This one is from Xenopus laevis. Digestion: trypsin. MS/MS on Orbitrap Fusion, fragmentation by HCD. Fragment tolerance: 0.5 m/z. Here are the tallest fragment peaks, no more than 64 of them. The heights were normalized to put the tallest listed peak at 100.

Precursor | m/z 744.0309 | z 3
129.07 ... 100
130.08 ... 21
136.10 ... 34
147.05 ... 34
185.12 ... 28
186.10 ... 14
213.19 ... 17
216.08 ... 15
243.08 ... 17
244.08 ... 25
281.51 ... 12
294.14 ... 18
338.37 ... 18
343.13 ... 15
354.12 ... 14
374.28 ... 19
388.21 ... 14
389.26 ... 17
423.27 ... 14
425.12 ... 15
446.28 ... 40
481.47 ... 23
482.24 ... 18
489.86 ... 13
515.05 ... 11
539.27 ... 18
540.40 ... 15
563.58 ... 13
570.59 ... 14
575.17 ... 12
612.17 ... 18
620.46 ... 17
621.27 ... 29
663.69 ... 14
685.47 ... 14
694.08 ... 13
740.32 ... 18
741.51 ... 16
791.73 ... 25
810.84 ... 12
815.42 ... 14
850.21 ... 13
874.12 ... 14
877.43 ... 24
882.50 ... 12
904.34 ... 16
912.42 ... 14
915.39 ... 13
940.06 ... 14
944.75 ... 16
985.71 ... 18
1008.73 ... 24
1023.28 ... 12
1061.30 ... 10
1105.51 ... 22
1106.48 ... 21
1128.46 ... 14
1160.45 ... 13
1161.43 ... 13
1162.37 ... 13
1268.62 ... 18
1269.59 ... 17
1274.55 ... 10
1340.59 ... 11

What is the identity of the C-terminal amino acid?
The residue is lysine (K).

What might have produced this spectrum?
NTHADTHNAYDLEVLEIFK
ID confidence: 99%
Close rivals: none

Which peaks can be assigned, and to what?
mz,ion
129.07,y1-H2O+
136.10,Imm-Y
147.05,y1+
216.08,b2+
294.14,y2+
389.26,y3-H2O+ or b7++
446.28,b8++
539.27,b5+
877.43,y7+
912.42,b16++
1105.51,y9+
1268.62,y10+
1269.59,y10+ isotope

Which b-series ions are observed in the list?
b2, b5, b8 and b16.

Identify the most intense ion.
The ion y1-H2O+ gives the peak at m/z 129.07; it corresponds to the last residue (K), charge 1+ after loss of water.

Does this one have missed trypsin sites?
No.

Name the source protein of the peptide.
Poly [ADP-ribose] polymerase 1 (parp1, P31669), residues 803 to 821 (not unique: other genes encoding it, 1).